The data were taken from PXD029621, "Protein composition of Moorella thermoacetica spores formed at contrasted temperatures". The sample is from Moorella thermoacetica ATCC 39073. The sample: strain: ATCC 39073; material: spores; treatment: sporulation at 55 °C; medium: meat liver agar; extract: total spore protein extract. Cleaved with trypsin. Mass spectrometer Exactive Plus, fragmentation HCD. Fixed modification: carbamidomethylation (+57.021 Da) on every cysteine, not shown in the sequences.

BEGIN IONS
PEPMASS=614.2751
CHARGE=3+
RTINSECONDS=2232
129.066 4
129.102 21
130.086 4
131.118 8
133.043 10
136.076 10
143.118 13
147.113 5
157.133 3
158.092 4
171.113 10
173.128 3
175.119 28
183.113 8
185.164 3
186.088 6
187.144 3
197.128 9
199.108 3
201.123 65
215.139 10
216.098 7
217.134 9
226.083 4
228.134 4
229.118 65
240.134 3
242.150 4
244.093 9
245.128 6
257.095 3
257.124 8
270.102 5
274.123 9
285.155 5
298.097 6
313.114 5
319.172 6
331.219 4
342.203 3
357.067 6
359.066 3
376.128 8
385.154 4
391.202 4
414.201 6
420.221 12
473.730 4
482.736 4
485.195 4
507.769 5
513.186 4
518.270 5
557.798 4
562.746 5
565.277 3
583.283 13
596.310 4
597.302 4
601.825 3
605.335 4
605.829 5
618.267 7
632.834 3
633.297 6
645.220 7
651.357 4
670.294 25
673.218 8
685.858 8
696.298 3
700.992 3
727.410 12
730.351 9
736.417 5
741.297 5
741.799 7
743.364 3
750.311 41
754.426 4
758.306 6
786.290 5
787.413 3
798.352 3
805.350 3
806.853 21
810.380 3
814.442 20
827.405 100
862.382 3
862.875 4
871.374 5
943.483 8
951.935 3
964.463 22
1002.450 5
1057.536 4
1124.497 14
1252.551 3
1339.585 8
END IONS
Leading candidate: VEICSQCHPFYTGSR
Chance of being right: 99%
PTMs: only the fixed ones
Monoisotopic mass: 1839.8032 Da
Precursor mass error: +0.1 ppm
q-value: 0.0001
From protein: Large ribosomal subunit protein bL31 (rpmE, Q2RFV8)
Protein positions: 33-47
Measured neutral mass: 1839.803 Da
Interpreted peaks:
* 133.04 = imm C(cam)
* 136.08 = imm Y
* 158.09 = y1-NH3
* 175.12 = y1
* 201.12 = a2
* 216.10 = int SQ
* 217.13 = int PF-CO
* 229.12 = b2
* 245.13 = int PF
* 270.10 = int CH-CO
* 274.12 = int IC
* 298.10 = int CH
* 319.17 = y3
* 342.20 = b3
* 376.13 = int CSQ
* 414.20 = y7^2+
* 420.22 = y4
* 473.73 = y8-H2O^2+
* 482.74 = y8^2+
* 513.19 = int SQCH
* 562.75 = y9^2+
* 565.28 = y5-H2O
* 583.28 = y5
* 618.27 = y10-NH3^2+
* 670.29 = y11^2+
* 730.35 = y6
* 741.80 = y12-NH3^2+
* 750.31 = y12^2+
* 806.85 = y13^2+
* 810.38 = y7-NH3
* 827.41 = y7
* 871.37 = y14^2+
* 964.46 = y8
* 1124.50 = y9
* 1252.55 = y10
* 1339.59 = y11